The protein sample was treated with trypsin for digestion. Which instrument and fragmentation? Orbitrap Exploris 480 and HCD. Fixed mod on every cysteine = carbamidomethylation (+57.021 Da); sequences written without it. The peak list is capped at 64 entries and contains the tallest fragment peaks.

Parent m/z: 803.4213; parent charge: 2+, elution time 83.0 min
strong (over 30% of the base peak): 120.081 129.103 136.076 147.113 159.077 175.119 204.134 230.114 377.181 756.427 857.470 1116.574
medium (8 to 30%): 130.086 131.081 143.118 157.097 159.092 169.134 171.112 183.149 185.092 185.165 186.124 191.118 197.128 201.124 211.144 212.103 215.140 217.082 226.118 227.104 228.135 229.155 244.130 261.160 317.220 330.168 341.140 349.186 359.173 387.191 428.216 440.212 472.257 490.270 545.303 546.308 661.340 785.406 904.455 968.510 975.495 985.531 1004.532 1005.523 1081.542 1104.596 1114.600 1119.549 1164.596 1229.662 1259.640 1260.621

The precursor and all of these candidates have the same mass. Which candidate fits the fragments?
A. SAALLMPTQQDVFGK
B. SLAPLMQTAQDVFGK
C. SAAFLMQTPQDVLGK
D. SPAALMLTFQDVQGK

Option C.

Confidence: 0.99
Matched peaks: 147.113 = y1; 204.134 = y2; 317.220 = y3; 756.427 = y7; 857.470 = y8; 985.531 = y9; 1116.574 = y10; 1229.662 = y11; 159.077 = b2; 230.114 = b3; 377.181 = b4; 490.270 = b5; 129.103 = y1-H2O; 130.086 = y1-NH3; 186.124 = y2-H2O; 968.510 = y9-NH3; 212.103 = b3-H2O; 359.173 = b4-H2O; 472.257 = b5-H2O; 131.081 = a2; 349.186 = a4; 143.118 = int(LG-CO); 171.112 = int(LG); 226.118 = int(PQ); 261.160 = int(FL); 440.212 = int(PQDV); 120.081 = imm F